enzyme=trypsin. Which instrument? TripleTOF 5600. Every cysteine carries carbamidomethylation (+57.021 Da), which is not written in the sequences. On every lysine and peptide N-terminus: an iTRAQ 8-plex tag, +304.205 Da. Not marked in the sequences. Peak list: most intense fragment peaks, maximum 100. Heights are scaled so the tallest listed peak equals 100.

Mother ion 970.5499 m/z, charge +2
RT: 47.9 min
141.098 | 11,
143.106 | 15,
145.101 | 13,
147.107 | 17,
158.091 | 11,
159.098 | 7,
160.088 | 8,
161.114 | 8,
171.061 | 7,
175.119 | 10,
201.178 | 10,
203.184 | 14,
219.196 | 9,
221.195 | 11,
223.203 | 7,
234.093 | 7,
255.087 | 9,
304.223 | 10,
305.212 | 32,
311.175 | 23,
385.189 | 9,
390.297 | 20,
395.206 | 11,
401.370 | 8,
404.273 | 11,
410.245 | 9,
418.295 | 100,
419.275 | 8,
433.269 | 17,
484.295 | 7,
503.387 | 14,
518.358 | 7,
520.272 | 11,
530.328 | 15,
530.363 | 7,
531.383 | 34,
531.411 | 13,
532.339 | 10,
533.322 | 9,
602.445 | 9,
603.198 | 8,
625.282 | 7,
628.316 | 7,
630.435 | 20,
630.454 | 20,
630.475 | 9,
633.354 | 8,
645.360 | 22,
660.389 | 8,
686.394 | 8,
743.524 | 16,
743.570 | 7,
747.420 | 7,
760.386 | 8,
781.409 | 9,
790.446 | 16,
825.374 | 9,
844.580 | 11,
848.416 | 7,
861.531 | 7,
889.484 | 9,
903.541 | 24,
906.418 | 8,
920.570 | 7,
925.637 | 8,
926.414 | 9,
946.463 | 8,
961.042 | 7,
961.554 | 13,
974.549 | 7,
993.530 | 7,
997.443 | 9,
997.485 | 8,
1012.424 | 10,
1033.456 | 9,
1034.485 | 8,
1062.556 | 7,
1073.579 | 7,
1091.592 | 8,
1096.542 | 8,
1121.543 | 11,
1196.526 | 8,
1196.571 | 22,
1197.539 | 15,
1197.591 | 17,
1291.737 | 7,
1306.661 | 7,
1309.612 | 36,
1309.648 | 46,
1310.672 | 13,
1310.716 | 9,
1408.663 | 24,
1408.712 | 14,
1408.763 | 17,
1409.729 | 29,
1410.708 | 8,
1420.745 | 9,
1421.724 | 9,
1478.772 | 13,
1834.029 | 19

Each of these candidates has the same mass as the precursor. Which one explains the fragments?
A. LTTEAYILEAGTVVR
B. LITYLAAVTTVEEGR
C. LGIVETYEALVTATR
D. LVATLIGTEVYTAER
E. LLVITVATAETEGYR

The answer is E. b and y ions that find a matching peak: 2 for A, 4 for B, 2 for C, 2 for D and 15 for E.

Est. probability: 99%
Peak annotations: 418.30 b1, 531.38 b2, 305.21 whole tag, 1409.73 y13, 630.45 b3, 390.30 a1, 1197.59 y11, 743.52 b4, 503.39 a2, 1310.67 y12, 961.55 precursor-H2O++, 844.58 b5, 158.09 y1-NH3, 395.21 y3, 175.12 y1, 602.45 a3, 825.37 y7, 926.41 y8, 997.44 y9, 925.64 b6-H2O, 1096.54 y10, 625.28 y5